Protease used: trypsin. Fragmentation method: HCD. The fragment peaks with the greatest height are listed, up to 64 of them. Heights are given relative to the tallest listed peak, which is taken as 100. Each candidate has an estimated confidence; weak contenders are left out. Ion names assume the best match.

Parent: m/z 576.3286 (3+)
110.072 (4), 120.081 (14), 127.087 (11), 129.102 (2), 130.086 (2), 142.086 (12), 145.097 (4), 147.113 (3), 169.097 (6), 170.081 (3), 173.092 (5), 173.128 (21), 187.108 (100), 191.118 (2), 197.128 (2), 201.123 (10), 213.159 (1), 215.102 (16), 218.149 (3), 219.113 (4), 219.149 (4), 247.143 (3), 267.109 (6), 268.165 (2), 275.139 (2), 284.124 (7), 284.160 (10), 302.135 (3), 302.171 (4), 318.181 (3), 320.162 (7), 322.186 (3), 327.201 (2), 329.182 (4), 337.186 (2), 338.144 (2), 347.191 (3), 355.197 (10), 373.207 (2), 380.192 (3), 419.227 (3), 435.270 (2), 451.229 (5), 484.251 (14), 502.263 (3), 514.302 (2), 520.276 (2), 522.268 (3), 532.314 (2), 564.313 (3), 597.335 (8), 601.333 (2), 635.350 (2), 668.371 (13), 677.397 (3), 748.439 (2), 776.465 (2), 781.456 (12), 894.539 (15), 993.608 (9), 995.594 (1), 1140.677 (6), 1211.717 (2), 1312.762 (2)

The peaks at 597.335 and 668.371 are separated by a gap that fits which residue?
The spacing comes out at 71.036. That corresponds to alanine (A), residue mass 71.037.

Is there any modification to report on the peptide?
Negative.

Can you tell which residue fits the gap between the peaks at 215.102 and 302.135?
Observed difference: 87.033. Matching residue: serine (S). Residue mass: 87.032.

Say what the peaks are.
y1+ +K = 147.11; y2+ +A = 218.15; y3+ +E = 347.19; y4+ +H = 484.25; y5+ +L = 597.34; y6+ +A = 668.37; y7+ +I = 781.46; y8+ +L = 894.54; y9+ +V = 993.61; y10+ +F = 1140.68; y11+ +A = 1211.72; y12+ +T = 1312.76; b2+ +DV = 215.10; b3+ +S = 302.14; y1-H2O+ = 129.10; y1-NH3+ = 130.09; y2-NH3+ = 201.12; y3-H2O+ = 329.18; b3-H2O+ = 284.12; a2+ = 187.11; internal-TA-CO = 145.10; internal-TA = 173.09; internal-AF-CO = 191.12; internal-VL = 213.16; internal-AF = 219.11; internal-FV-CO = 219.15; internal-FV = 247.14; internal-HE = 267.11; internal-SLT-H2O = 284.16; internal-SLT = 302.17; internal-AFV = 318.18; internal-TAF = 320.16; internal-ALH = 322.19; internal-HEA = 338.14; internal-SLTA = 373.21; internal-LHE = 380.19; internal-TAFV = 419.23; internal-IALH = 435.27; internal-ALHE = 451.23; imm. H = 110.07; imm. F = 120.08

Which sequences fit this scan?
DVSLTAFVLIALHEAK
Conf.: confident
Other possibilities: -

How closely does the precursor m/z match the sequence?
Taking 576.3295 as the calculated m/z, the error equals -1.5 ppm.

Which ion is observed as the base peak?
mz=187.108; ion=a2+; description=the first 2 residues (DV), charge 1+, minus CO

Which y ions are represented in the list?
y1, y2, y3, y4, y5, y6, y7, y8, y9, y10, y11 and y12.